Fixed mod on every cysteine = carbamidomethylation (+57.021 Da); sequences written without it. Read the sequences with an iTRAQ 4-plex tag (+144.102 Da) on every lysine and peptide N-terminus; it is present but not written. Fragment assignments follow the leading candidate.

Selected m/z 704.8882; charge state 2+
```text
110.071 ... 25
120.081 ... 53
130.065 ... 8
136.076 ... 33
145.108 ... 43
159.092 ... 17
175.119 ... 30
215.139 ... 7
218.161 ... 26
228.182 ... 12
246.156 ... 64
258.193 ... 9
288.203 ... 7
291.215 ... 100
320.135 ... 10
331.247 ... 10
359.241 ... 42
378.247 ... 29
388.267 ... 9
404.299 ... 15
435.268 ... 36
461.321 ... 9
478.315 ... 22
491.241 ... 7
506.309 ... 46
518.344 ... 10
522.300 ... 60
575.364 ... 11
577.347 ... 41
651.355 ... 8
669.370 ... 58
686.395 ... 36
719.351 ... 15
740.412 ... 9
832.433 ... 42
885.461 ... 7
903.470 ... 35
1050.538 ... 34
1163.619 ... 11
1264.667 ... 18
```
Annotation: 291.215 is y1; 378.247 is y2; 435.268 is y3; 522.300 is y4; 669.370 is y5; 832.433 is y6; 903.470 is y7; 1050.538 is y8; 1163.619 is y9; 246.156 is b1; 359.241 is b2; 506.309 is b3; 577.347 is b4; 740.412 is b5; 651.355 is y5-H2O; 885.461 is y7-H2O; 218.161 is a1; 331.247 is a2; 478.315 is a3; 120.081 is Imm-F; 136.076 is Imm-Y; 145.108 is intact tag
Hits:
1) TIFAYFSGSK, probability 99%
PTMs: only the fixed ones
Elemental formula: C62[13C]6H101N13[15N]2O17
Calculated monoisotopic mass: 1407.7642 Da
Backbone bonds with an ion: 9 of 9
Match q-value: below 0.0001
Species: Mus musculus
Order not shown by the fragments: none

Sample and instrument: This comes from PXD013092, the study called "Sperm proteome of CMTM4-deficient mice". This one is from Mus musculus. Conditions of this sample: material: sperm; itraq mix: Cmtm4 knockout and wild type. Proteins were subjected to digestion with trypsin. Instrument for these spectra: Q Exactive.